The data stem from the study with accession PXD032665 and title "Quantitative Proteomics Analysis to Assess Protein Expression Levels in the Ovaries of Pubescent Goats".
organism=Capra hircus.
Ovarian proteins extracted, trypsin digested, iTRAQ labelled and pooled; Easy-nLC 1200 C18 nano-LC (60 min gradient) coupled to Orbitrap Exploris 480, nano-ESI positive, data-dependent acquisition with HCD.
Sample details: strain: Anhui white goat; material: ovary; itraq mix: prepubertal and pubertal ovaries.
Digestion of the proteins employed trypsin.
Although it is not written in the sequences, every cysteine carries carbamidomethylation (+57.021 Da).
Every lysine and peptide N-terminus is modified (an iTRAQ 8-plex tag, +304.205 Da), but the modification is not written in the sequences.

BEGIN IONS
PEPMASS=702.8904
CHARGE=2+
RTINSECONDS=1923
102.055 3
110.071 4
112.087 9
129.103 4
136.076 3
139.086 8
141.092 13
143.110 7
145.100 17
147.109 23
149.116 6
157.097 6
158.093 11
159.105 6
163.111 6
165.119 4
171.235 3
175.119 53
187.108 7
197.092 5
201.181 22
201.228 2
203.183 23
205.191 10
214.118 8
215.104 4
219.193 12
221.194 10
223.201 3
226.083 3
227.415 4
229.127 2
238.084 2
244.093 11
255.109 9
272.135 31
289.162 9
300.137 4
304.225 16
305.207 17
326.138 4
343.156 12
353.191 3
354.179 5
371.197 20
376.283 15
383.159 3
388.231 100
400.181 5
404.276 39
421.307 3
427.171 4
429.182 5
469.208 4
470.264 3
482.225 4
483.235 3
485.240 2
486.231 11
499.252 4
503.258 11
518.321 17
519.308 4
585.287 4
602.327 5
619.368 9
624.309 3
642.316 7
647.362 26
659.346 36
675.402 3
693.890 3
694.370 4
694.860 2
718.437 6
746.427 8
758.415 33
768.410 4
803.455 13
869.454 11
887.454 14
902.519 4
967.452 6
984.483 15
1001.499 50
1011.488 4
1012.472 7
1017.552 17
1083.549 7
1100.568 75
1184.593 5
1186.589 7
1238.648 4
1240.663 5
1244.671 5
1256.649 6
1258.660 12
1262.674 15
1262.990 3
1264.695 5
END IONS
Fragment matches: 102.055 = imm E, 112.087 = imm R-NH3, 129.103 = internal-VG-CO, 157.097 = internal-VG, 158.093 = y1-NH3, 175.119 = y1, 187.108 = internal-VD-CO, 214.118 = internal-VN, 215.104 = internal-VD, 226.083 = internal-NE-H2O, 244.093 = internal-NE, 272.135 = y2-NH3, 289.162 = y2, 371.197 = y3-NH3, 376.283 = a1, 388.231 = y3, 400.181 = internal-NEVG, 404.276 = b1, 485.240 = y4-H2O, 486.231 = y4-NH3, 503.258 = y4, 518.321 = b2, 602.327 = y5, 619.368 = a3, 642.316 = y6-NH3, 647.362 = b3, 659.346 = y6, 693.890 = prec-H2O++, 694.370 = prec-NH3++, 718.437 = a4, 746.427 = b4, 758.415 = y7, 803.455 = b5, 869.454 = y8-H2O, 887.454 = y8, 902.519 = b6, 984.483 = y9-NH3, 1001.499 = y9, 1017.552 = b7
Top hit: VNEVGVDVNR
Confidence: 99%
Could also be: n/a
Elemental formula: C52[13C]7H101N18[15N]O20 | Monoisotopic mass: 1403.7675 Da | Cleavages seen: 9 of 9 | Neutral mass: 1403.766 Da | Order not fixed by the main ion series: none